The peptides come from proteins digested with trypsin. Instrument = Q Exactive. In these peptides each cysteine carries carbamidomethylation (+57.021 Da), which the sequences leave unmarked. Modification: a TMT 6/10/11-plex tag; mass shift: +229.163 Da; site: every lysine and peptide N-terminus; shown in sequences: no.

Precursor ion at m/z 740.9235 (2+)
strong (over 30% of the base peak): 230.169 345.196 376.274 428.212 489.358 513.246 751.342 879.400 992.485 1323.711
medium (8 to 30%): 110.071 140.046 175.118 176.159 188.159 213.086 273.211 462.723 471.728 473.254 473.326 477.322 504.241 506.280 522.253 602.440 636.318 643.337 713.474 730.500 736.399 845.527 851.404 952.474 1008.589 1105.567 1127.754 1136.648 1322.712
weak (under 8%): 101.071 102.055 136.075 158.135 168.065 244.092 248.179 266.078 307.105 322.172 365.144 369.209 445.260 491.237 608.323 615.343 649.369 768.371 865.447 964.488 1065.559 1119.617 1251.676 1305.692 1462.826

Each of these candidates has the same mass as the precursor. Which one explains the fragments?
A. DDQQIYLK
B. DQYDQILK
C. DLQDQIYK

Option B.

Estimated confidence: near certain, 99%
Identified fragments: 101.071 imm. Q, 136.075 imm. Y, 230.169 tag ion, 345.196 b1, 376.274 y1, 445.260 a2, 473.254 b2, 489.358 y2, 602.440 y3, 608.323 a3, 636.318 b3, 713.474 y4-NH3, 730.500 y4, 751.342 b4, 845.527 y5, 851.404 a5, 879.400 b5, 964.488 a6, 992.485 b6, 1008.589 y6, 1105.567 b7, 1119.617 y7-NH3, 1136.648 y7